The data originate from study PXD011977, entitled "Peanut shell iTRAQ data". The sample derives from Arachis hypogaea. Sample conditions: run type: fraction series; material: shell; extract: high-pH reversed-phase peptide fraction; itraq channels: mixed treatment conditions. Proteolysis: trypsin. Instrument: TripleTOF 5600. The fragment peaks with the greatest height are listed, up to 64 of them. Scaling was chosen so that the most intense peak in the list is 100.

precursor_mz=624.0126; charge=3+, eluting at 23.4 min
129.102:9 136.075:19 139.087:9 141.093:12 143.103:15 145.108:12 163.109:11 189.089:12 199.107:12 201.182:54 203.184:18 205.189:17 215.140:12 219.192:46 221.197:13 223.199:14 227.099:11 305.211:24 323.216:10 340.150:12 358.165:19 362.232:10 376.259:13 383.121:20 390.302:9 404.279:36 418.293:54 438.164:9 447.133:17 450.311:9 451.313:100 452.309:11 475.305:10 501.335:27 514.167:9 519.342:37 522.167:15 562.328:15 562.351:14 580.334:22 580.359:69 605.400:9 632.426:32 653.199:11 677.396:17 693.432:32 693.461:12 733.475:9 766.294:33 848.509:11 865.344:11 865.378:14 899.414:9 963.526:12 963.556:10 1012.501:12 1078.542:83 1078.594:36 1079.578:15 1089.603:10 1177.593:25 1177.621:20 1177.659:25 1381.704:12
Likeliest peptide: [+304.2054]-LTITDDDVIEK[+304.2054]
Confidence: 99%
Runners-up: none close
Modifications: an iTRAQ 8-plex tag on the N-terminus and an iTRAQ 8-plex tag on K11
Molecular formula: C68[13C]14H140N18[15N]2O28
Monoisotopic mass: 1869.0556 Da
Precursor error: -21.2 ppm
Matched intensity: 41%
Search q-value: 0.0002
Interpreted peaks: y1 451.31, y2 580.36, y3 693.43, b1 418.29, b2 519.34, b3 632.43, b4 733.48, b5 848.51, b6 963.53, b7 1078.54, b8 1177.62, y2-H2O 562.35, b2-H2O 501.34, a1 390.30, int(TDDD) 447.13, intact tag 305.21